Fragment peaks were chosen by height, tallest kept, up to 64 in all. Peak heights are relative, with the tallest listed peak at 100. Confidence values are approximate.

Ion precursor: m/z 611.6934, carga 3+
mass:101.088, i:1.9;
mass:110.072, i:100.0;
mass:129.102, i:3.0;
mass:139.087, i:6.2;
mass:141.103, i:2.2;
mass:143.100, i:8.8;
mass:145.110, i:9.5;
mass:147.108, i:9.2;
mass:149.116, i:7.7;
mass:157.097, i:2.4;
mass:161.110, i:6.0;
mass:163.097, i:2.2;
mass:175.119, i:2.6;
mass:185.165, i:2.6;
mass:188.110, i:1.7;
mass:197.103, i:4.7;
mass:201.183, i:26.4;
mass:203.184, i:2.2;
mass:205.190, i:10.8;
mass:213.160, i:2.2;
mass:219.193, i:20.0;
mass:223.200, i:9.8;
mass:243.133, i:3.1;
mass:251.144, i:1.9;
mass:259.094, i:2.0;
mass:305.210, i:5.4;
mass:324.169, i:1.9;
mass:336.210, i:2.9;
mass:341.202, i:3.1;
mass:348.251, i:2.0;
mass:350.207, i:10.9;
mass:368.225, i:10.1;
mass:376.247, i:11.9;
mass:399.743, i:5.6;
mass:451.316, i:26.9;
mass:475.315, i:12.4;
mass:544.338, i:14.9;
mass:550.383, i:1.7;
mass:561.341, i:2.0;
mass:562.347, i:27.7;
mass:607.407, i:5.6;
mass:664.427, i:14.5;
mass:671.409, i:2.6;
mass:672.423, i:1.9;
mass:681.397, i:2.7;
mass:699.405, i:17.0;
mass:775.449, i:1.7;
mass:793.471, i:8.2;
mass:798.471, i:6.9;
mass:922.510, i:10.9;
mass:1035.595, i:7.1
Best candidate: [+304.2054]-AVSHVIEEGGVK[+304.2054] [99%]
Chemical formula: C67[13C]14H137N21[15N]2O24
Calculated mass: 1832.0617 Da
Explained peaks:
mass:101.088, i:1.9, annotation:?;
mass:110.072, i:100.0, annotation:imm. H;
mass:129.102, i:3.0, annotation:int(GV-CO);
mass:139.087, i:6.2, annotation:?;
mass:141.103, i:2.2, annotation:?;
mass:143.100, i:8.8, annotation:?;
mass:145.110, i:9.5, annotation:?;
mass:147.108, i:9.2, annotation:?;
mass:149.116, i:7.7, annotation:?;
mass:157.097, i:2.4, annotation:int(GV);
mass:161.110, i:6.0, annotation:?;
mass:163.097, i:2.2, annotation:?;
mass:175.119, i:2.6, annotation:?;
mass:185.165, i:2.6, annotation:int(VI-CO);
mass:188.110, i:1.7, annotation:?;
mass:197.103, i:4.7, annotation:?;
mass:201.183, i:26.4, annotation:?;
mass:203.184, i:2.2, annotation:?;
mass:205.190, i:10.8, annotation:?;
mass:213.160, i:2.2, annotation:int(VI);
mass:219.193, i:20.0, annotation:?;
mass:223.200, i:9.8, annotation:?;
mass:243.133, i:3.1, annotation:int(IE);
mass:251.144, i:1.9, annotation:?;
mass:259.094, i:2.0, annotation:int(EE);
mass:305.210, i:5.4, annotation:cleaved tag;
mass:324.169, i:1.9, annotation:?;
mass:336.210, i:2.9, annotation:?;
mass:341.202, i:3.1, annotation:b4-H2O(2+);
mass:348.251, i:2.0, annotation:a1;
mass:350.207, i:10.9, annotation:b4(2+);
mass:368.225, i:10.1, annotation:?;
mass:376.247, i:11.9, annotation:b1;
mass:399.743, i:5.6, annotation:b5(2+);
mass:451.316, i:26.9, annotation:y1;
mass:475.315, i:12.4, annotation:b2;
mass:544.338, i:14.9, annotation:b3-H2O;
mass:550.383, i:1.7, annotation:y2;
mass:561.341, i:2.0, annotation:?;
mass:562.347, i:27.7, annotation:b3;
mass:607.407, i:5.6, annotation:y3;
mass:664.427, i:14.5, annotation:y4;
mass:671.409, i:2.6, annotation:a4;
mass:672.423, i:1.9, annotation:?;
mass:681.397, i:2.7, annotation:b4-H2O;
mass:699.405, i:17.0, annotation:b4;
mass:775.449, i:1.7, annotation:y5-H2O;
mass:793.471, i:8.2, annotation:y5;
mass:798.471, i:6.9, annotation:b5;
mass:922.510, i:10.9, annotation:y6;
mass:1035.595, i:7.1, annotation:y7

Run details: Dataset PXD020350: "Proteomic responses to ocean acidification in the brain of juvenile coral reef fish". The origin of the sample is Acanthochromis polyacanthus. Recorded for this sample: material: whole brain; time: juvenile, 5 weeks old; extract: protein, tryptic peptides, SCX fractionated; mixed channels: control and elevated CO2 (short-term, long-term, inter-generational) for sensitive and tolerant parental phenotypes. For digestion, trypsin was used. The experiment used Q Exactive HF as its mass spectrometer.